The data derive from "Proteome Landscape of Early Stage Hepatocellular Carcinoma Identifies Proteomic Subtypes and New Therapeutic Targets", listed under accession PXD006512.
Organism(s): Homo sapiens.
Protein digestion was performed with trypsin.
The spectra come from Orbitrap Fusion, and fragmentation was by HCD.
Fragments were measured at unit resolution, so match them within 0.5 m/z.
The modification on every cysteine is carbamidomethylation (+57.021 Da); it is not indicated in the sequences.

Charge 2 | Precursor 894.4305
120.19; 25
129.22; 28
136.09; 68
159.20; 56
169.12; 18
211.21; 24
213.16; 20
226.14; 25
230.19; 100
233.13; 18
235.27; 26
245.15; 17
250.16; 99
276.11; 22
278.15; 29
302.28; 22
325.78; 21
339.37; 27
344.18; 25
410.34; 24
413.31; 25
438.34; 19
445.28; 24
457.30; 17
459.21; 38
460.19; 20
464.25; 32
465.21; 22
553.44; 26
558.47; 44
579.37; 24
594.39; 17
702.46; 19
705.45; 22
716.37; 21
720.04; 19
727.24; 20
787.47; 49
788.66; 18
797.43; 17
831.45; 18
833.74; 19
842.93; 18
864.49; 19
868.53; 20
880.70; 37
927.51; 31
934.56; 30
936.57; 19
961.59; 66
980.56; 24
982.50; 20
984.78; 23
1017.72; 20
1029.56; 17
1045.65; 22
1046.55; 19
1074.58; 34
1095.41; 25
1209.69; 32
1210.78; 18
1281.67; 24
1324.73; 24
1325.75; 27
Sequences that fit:
#1 NYWDFQFPHPLLPN 0.99
PTMs: none
Calculated mass: 1786.8467 Da
Error: -0.2 ppm
Share of listed intensity explained: 37%
From protein: UDP-glucuronosyltransferase 2B4 (UGT2B4, P06133)
Neutral mass: 1786.846 Da
Specificity: one end was not made by the enzyme
Identified fragments: 230.19 is y(2) | 250.16 is a(2) | 136.09 is imm. Y | 159.20 is imm. W | 787.47 is y(7) | 464.25 is b(3) | 1209.69 is y(10) | 934.56 is y(8) | 278.15 is b(2) | 553.44 is y(5) | 120.19 is imm. F | 579.37 is b(4) | 1324.73 is y(11) | 213.16 is y(2)-NH3 | 438.34 is y(4)-H2O | 788.66 is y(7) 13C | 1210.78 is y(10) 13C